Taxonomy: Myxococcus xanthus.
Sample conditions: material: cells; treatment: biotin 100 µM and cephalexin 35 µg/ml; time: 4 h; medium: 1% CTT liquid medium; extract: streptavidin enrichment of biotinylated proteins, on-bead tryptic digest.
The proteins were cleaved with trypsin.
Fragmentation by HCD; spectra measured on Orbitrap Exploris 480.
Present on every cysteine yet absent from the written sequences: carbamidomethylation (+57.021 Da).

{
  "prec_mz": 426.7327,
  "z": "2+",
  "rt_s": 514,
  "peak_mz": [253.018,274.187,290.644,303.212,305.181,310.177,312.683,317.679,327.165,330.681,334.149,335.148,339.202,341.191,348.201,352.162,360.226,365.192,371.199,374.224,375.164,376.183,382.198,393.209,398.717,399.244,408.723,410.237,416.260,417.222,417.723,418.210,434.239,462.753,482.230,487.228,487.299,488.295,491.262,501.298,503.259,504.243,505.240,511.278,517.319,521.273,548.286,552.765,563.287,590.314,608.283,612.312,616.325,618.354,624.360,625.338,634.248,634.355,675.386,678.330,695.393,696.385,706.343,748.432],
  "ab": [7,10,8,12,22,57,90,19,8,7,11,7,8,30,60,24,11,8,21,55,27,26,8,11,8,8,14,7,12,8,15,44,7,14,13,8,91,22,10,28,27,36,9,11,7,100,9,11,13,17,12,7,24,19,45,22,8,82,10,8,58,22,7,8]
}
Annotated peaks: 305.181 [y3+ +TGK] | 501.298 [y5+ +PV] | 616.325 [y6+ +D] | 352.162 [b3+ +HVD] | 548.286 [b5+ +PV] | 706.343 [b7+ +TG] | 334.149 [b3-H2O+] | 417.723 [parent-H2O++] | 418.210 [parent-NH3++]
Sequence: HVDPVTGK
Conf.: 0.90
Lower-ranked matches: none
Elemental formula: C37H61N11O12
Calculated monoisotopic mass: 851.4501 Da
Precursor mass error: +0.9 ppm
Intensity explained: 13%
Backbone bonds with an ion: 4 of 7
Precursor neutral mass: 851.451 Da